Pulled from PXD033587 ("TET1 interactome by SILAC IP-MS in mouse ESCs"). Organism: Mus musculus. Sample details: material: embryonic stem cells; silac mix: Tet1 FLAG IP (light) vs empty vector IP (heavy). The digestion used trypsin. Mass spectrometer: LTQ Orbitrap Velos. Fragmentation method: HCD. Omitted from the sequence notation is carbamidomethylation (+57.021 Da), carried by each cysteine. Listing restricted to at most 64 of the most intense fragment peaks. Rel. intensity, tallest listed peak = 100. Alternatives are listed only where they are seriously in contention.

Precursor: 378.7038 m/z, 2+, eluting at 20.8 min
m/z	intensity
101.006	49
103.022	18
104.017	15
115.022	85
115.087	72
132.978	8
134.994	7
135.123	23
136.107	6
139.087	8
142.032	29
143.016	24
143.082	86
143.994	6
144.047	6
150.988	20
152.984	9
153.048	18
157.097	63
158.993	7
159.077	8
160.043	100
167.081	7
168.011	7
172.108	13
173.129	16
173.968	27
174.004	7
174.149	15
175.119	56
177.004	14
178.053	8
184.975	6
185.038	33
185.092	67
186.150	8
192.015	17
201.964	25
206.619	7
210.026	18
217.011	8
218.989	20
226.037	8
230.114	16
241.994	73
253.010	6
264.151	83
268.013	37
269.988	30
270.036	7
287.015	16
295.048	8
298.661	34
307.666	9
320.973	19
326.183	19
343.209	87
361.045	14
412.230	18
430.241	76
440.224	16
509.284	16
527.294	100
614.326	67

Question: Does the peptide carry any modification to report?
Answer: No, nothing to report.

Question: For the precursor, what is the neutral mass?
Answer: Evaluating 2 × (m/z − 1.00728) gives 755.393 Da.

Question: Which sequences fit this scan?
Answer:
1) AASPSPAR (98%)

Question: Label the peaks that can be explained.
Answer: y1 at 175.119 | y3 at 343.209 | y4 at 430.241 | y5 at 527.294 | y5^2+ at 264.151 | y6 at 614.326 | y6^2+ at 307.666 | b2 at 143.082 | b3 at 230.114 | y3-NH3 at 326.183 | y4-H2O at 412.230 | y4-H2O^2+ at 206.619 | y5-H2O at 509.284 | y6-H2O^2+ at 298.661 | a2 at 115.087 | SP-CO internal at 157.097 | AS internal at 159.077 | SP-H2O internal at 167.081 | SP internal at 185.092